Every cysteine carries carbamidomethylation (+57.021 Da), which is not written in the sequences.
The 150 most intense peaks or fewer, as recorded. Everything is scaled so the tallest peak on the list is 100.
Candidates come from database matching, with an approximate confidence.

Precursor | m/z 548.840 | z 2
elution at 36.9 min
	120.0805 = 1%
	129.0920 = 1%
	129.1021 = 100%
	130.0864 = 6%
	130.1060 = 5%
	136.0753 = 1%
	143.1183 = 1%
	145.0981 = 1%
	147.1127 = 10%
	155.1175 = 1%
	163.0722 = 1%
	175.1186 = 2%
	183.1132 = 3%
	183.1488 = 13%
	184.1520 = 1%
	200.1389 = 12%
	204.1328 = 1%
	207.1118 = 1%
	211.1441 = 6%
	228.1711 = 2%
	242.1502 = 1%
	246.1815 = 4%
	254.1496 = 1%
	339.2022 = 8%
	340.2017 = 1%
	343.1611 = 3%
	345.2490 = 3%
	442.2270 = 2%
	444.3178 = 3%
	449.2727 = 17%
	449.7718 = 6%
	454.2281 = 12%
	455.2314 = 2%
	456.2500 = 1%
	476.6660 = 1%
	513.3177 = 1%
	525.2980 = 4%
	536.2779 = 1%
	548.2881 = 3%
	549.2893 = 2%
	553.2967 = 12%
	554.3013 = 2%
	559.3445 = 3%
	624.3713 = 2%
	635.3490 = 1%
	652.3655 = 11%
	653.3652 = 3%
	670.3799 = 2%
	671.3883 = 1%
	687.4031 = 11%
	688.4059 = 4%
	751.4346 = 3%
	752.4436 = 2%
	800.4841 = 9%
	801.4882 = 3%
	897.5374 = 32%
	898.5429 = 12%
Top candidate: AKPLQDVVVK, probability 0.99
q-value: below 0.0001
Protein: Large ribosomal subunit assembly factor BipA (bipA, Q1LLS3)
Residues: 231-240
Fragment assignments: 147.1127: y1 | 246.1815: y2 | 345.2490: y3 | 444.3178: y4 | 559.3445: y5 | 687.4031: y6 | 800.4841: y7 | 897.5374: y8 | 449.2727: y8++ | 513.3177: y9++ | 200.1389: b2 | 129.1021: y1-H2O | 130.0864: y1-NH3 | 228.1711: y2-H2O | 670.3799: y6-NH3 | 183.1132: b2-NH3 | 635.3490: b6-H2O | 339.2022: internal PLQ | 343.1611: internal QDV | 442.2270: internal QDVV | 454.2281: internal PLQD | 553.2967: internal PLQDV | 652.3655: internal PLQDVV | 130.1060: y1-H2O 13C | 449.7718: y8++ 13C | 455.2314: internal PLQD 13C | 554.3013: internal PLQDV 13C | 653.3652: internal PLQDVV 13C | 671.3883: y6-NH3 13C | 688.4059: y6 13C | 801.4882: y7 13C | 898.5429: y8 13C

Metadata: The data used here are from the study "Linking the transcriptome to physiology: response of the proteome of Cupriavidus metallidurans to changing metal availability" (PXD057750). The origin of the sample is Cupriavidus metallidurans CH34. Recorded for this sample: medium: Tris-buffered mineral salt medium with sodium gluconate. Digestion was done with trypsin. Measured on Orbitrap Exploris 480 (HCD).